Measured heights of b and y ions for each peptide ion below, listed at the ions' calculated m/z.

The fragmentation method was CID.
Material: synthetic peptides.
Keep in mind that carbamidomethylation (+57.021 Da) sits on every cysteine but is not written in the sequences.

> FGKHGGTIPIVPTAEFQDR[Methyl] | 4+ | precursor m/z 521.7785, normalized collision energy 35
[
554.319,100 b11++
489.238,32 y8++
399.716,25 b8++
504.785,23 b10++
390.188,17 y6++
502.609,15 b15+++
579.289,13 y4
753.409,13 b15++
688.888,10 b14++
432.220,9 y3
708.331,9 y5
290.148,6 y4++
304.162,6 y2
369.882,4 b11+++
551.631,4 b16+++
653.369,4 b13++
435.915,3 b13+++
459.594,3 b14+++
798.426,3 b8
977.469,3 y8
354.669,2 y5++
448.243,2 b9++
594.318,2 b17+++
890.973,2 b17++
189.135,1 y1
402.233,1 b12+++
538.772,1 y9++
627.339,1 y17+++
632.660,1 b18+++
779.368,1 y6
826.943,1 b16++
]

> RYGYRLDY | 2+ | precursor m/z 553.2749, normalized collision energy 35
[
462.738,100 b7++
348.682,8 b5++
949.441,5 y7
405.224,4 b6++
786.378,4 y6
182.081,2 y1
297.108,2 y2
540.257,2 b4
924.469,1 b7
]

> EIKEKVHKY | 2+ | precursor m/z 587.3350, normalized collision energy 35
[
496.798,100 b8++
522.814,78 y8++
310.176,32 y2
803.441,32 y6
447.235,27 y3
466.272,27 y7++
864.494,24 b7
432.751,17 b7++
674.398,15 y5
500.271,12 b4
727.435,10 b6
546.303,7 y4
628.366,7 b5
250.639,2 b4++
]

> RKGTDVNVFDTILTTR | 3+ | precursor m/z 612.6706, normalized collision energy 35
[
490.298,100 y4
673.857,96 b12++
966.525,77 y8
819.457,69 y7
435.743,65 b8++
566.791,61 b10++
730.399,53 b13++
377.214,49 y3
704.430,37 y6
509.277,31 b9++
603.382,30 y5
657.368,21 b6
780.923,17 b14++
870.479,17 b8
558.299,16 b5
771.411,16 b7
386.209,9 b7++
276.167,7 y2
483.766,6 y8++
831.446,6 b15++
590.322,5 y10++
1065.594,5 y9
329.188,4 b6++
639.856,4 y11++
443.272,3 b4
533.301,3 y9++
617.315,3 b11++
1017.548,3 b9
1132.575,2 b10
1179.637,2 y10
285.203,1 b2
]

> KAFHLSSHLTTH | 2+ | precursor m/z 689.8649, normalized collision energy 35
[
782.379,100 y7
625.817,99 y11++
590.299,79 y10++
1223.653,74 b11
1021.558,65 b9
895.463,64 y8
597.351,58 b5
1122.605,47 b10
1032.522,43 y9
612.330,40 b11++
484.267,35 b4
908.474,29 b8
358.172,26 y3
471.256,25 y4
608.315,24 y5
257.124,21 y2
516.765,17 y9++
1250.628,15 y11
511.283,14 b9++
1179.591,14 y10
561.806,12 b10++
771.415,11 b7
347.208,7 b3
695.347,7 y6
454.741,4 b8++
348.177,1 y6++
386.211,1 b7++
448.235,1 y8++
684.383,1 b6
]

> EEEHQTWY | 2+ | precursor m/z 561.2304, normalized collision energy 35
[
940.380,100 b7
470.693,39 b7++
182.081,37 y1
368.160,10 y2
525.194,8 b4
754.300,8 b6
388.135,7 b3
653.253,2 b5
469.208,1 y3
]

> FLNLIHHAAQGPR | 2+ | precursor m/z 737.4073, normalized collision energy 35
[
873.444,100 y8
599.326,35 y6
986.528,29 y9
488.287,20 b4
528.289,20 y5
607.331,17 y11++
875.489,16 b7
375.203,15 b3
946.526,11 b8
601.371,10 b5
663.873,9 y12++
1145.621,9 b10
329.193,7 y3
437.226,6 y8++
457.252,5 y4
493.768,5 y9++
550.310,5 y10++
573.314,5 b10++
261.160,4 b2
369.719,4 b6++
650.352,4 b12++
1017.563,4 b9
1099.612,4 y10
1202.643,3 b11
1213.655,3 y11
368.696,2 y7++
438.248,2 b7++
509.285,2 b9++
1299.696,2 b12
272.172,1 y2
473.767,1 b8++
]

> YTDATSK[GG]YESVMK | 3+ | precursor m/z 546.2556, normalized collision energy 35
[
686.824,100 y11++
737.348,64 y12++
756.360,37 y6
593.296,35 y5
499.752,20 y7++
265.118,19 b2
464.254,19 y4
629.311,18 y10++
522.735,14 b8++
451.182,9 b4
630.773,8 b10++
680.307,8 b11++
278.153,6 y2
378.683,5 y6++
441.204,5 b7++
380.145,4 b3
587.257,4 b9++
745.827,4 b12++
377.222,3 y3
552.230,3 b5
639.262,3 b6
881.400,3 b7
998.498,2 y7
1085.530,2 y8
]

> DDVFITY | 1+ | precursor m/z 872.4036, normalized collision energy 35
[
590.282,100 b5
691.330,85 b6
477.198,36 b4
330.130,12 b3
543.281,6 y4
396.213,3 y3
642.350,2 y5
]

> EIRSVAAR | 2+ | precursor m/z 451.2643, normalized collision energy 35
[
386.743,100 y7++
175.119,10 y1
503.294,10 y5
727.410,10 b7
416.262,7 y4
317.193,6 y3
399.235,4 b3
656.373,4 b6
364.208,3 b7++
659.395,3 y6
772.479,3 y7
243.134,2 b2
246.156,2 y2
330.201,2 y6++
486.267,2 b4
585.336,2 b5
328.690,1 b6++
]

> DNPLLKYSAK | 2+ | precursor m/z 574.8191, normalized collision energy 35
[
460.284,100 y8++
517.306,34 y9++
709.424,26 y6
919.561,22 y8
468.245,15 y4
596.340,15 y5
553.298,12 b5
440.214,7 b4
822.508,7 y7
230.077,6 b2
501.766,4 b9++
305.182,3 y3
327.130,3 b3
1002.525,3 b9
298.674,2 y5++
411.758,2 y7++
422.732,2 b7++
681.393,2 b6
844.456,2 b7
218.150,1 y2
466.248,1 b8++
931.488,1 b8
]

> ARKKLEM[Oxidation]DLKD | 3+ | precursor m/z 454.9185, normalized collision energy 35
[
494.766,100 b8++
551.308,76 b9++
615.355,46 b10++
375.224,41 y3
437.252,15 b7++
363.735,10 b6++
440.210,9 y7++
262.140,4 y2
484.335,4 b4
242.671,3 b4++
299.213,3 b5++
356.240,3 b3
383.668,3 y6++
490.251,3 y4
504.258,3 y8++
637.286,3 y5
134.045,1 y1
228.146,1 b2
568.305,1 y9++
597.419,1 b5
988.524,1 b8
]